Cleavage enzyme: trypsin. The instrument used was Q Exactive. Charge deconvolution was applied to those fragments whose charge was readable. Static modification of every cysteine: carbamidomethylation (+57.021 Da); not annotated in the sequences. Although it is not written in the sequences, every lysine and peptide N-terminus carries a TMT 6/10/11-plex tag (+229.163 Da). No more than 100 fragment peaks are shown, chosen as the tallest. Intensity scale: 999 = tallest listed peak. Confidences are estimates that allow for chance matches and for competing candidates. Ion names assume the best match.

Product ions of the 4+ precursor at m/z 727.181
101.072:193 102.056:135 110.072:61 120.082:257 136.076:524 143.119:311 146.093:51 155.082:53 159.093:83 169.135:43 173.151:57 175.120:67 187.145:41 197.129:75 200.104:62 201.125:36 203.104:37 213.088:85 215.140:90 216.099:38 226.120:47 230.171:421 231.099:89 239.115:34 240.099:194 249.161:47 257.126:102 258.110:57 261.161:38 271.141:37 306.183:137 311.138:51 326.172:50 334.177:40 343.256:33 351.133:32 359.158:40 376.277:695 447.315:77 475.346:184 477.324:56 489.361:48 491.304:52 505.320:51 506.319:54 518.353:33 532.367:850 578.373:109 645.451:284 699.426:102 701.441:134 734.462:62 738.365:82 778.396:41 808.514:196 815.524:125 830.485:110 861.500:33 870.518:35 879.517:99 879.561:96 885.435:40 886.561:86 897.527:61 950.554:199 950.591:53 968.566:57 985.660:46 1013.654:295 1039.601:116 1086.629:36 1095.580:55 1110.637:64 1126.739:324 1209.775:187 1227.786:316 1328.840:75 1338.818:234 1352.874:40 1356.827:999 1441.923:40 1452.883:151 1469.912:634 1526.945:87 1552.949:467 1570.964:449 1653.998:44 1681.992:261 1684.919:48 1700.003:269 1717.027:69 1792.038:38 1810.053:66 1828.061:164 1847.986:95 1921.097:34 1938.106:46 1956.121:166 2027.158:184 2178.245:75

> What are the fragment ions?
376.28 [y1]; 475.35 [y2]; 532.37 [y3]; 645.45 [y4]; 808.51 [y5]; 950.59 [y7]; 1013.65 [b5]; 1126.74 [b6]; 1227.79 [b7]; 1356.83 [b8]; 1469.91 [b9]; 1570.96 [b10]; 1700.00 [b11]; 1828.06 [b12]; 1956.12 [b13]; 2027.16 [b14]; 1209.78 [b7-H2O]; 1338.82 [b8-H2O]; 1452.88 [b9-NH3]; 1552.95 [b10-H2O]; 1681.99 [b11-H2O]; 1810.05 [b12-H2O]; 1938.11 [b13-H2O]; 985.66 [a5]; 1328.84 [a8]; 1441.92 [a9]; 187.15 [int(LT-CO)]; 197.13 [int(LT-H2O)]; 200.10 [int(AQ)]; 203.10 [int(TE-CO)]; 213.09 [int(TE-H2O)]; 215.14 [int(LT)]; 231.10 [int(TE)]; 240.10 [int(EQ-H2O)]; 257.13 [int(QQ)]; 258.11 [int(EQ)]; 271.14 [int(QAA)]; 334.18 [int(YIG)]; 359.16 [int(TEQ)]; 101.07 [imm(Q)]; 102.06 [imm(E)]; 136.08 [imm(Y)]; 230.17 [cleaved tag]

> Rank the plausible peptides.
KLNAQLTELTEQQAAYIGVK
Reliability: secure, 98%